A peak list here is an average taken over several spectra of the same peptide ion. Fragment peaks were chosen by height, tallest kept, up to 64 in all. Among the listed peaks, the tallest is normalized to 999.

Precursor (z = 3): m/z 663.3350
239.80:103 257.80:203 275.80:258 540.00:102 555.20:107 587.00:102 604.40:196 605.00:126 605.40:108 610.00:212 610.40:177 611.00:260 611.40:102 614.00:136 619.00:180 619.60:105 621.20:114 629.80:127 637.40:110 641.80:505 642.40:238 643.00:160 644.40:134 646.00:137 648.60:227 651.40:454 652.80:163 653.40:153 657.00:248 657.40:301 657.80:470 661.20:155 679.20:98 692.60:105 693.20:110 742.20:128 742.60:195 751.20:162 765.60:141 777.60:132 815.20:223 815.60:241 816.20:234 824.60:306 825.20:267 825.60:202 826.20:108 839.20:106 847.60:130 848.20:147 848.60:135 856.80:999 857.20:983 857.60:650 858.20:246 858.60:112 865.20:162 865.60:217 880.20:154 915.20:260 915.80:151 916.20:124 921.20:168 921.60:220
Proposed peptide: GTTVVRPM[Oxidation]LHEFVNDEK (secure, 99%)
Theoretical neutral mass: 1986.9833 Da
Bonds covered: 9 of 16
Residues whose order the peaks leave open: G1-T2, T3-V4, R6-H10, N14-D15
Identified fragments:
  856.80 b15++
  657.40 parent-H2O+++
  915.20 y15++
  275.80 y2
  815.20 y13++
  921.60 b16++
  751.20 y6
  880.20 y7
  765.60 y12++
  742.20 b13++
  692.60 b12++

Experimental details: Derived from Danio rerio. Fragmentation was done with CID. MS2 resolution: low (0.5 m/z tolerance).